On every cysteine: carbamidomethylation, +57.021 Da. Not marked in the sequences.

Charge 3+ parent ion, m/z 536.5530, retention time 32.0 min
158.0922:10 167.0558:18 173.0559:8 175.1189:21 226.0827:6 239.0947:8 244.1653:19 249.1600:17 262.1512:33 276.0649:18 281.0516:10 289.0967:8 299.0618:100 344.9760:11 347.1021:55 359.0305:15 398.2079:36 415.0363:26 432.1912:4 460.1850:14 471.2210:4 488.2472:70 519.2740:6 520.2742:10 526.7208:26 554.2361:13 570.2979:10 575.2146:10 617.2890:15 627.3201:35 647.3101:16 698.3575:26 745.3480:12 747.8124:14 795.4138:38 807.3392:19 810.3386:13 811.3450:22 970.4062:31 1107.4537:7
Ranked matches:
1. CDAIDQCQEPESR, probability 99%
PTMs: only the fixed ones; Calculated monoisotopic mass: 1606.6352 Da; Share of listed intensity explained: 32%; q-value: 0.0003; Residues the ladder does not order: C1-D2, Q6-C7, P10-E11
Marked peaks: y1-NH3 = 158.0922, y1 = 175.1189, y2 = 262.1512, b2 = 276.0649, b3 = 347.1021, a4 = 432.1912, b4 = 460.1850, y4-NH3 = 471.2210, y4 = 488.2472, b5 = 575.2146, y5 = 617.2890, y6 = 745.3480

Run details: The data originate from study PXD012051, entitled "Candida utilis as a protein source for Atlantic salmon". Sample: Salmo salar. Proteins were subjected to digestion with trypsin. Note that the instrument was Q Exactive.